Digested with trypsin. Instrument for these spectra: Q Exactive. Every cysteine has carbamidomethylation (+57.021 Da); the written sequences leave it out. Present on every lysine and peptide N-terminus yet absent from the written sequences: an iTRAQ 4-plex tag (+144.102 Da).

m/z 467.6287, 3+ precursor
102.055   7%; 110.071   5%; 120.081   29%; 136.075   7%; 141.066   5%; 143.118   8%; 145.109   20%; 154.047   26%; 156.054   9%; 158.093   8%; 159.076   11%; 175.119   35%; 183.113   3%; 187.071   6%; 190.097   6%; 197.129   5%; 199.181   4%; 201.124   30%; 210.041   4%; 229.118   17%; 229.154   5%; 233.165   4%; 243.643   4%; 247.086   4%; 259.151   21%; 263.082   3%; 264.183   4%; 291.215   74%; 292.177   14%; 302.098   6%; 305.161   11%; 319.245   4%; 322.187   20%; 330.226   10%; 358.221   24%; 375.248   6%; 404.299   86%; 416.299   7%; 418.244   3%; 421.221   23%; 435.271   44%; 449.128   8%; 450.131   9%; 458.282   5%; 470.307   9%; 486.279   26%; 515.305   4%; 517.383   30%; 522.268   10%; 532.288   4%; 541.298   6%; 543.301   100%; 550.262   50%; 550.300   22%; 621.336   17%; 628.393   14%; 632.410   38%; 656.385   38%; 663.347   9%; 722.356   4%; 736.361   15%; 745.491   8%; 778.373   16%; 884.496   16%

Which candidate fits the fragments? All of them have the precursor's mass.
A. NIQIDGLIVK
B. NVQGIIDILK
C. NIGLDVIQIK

B, which is NVQGIIDILK.

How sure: 99%
Marked peaks: 291.215 = y1 | 404.299 = y2 | 517.383 = y3 | 632.410 = y4 | 745.491 = y5 | 259.151 = b1 | 358.221 = b2 | 486.279 = b3 | 543.301 = b4 | 656.385 = b5 | 884.496 = b7 | 330.226 = a2 | 458.282 = a3 | 515.305 = a4 | 628.393 = a5 | 201.124 = ID-CO internal | 229.118 = ID internal | 145.109 = cleaved tag